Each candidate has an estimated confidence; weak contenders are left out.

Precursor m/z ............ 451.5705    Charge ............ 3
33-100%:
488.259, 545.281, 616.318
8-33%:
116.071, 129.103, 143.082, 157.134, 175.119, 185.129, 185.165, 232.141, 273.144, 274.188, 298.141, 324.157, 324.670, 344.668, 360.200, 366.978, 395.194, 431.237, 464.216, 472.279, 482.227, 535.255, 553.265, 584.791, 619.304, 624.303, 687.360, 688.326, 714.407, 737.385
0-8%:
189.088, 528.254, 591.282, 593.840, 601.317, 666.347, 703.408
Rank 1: LAPPEASAAGGAQGR - 99%
Mods: none
Mass error: +3.9 ppm
Backbone bonds with an ion: 9 of 14
Protein: Photoreceptor-specific nuclear receptor (NR2E3, Q9Y5X4)
Location: 278-292
Protein's organism: Homo sapiens
Measured neutral mass: 1351.690 Da
Order not fixed by the main ion series: L1-A2, P3-S7
Marked peaks:
ion	m/z
internal AA	143.082
a2	157.134
y1	175.119
b2	185.129
y2	232.141
y6^2+	273.144
internal PEA	298.141
internal PPE	324.157
y3	360.200
internal APPE	395.194
y4	431.237
internal PPEAS	482.227
y5	488.259
y6-NH3	528.254
y6	545.281
internal PPEASA	553.265
y13^2+	584.791
y7	616.318
b7	666.347
y8	687.360
b8	737.385

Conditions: Sample: Homo sapiens. Frag. method: HCD.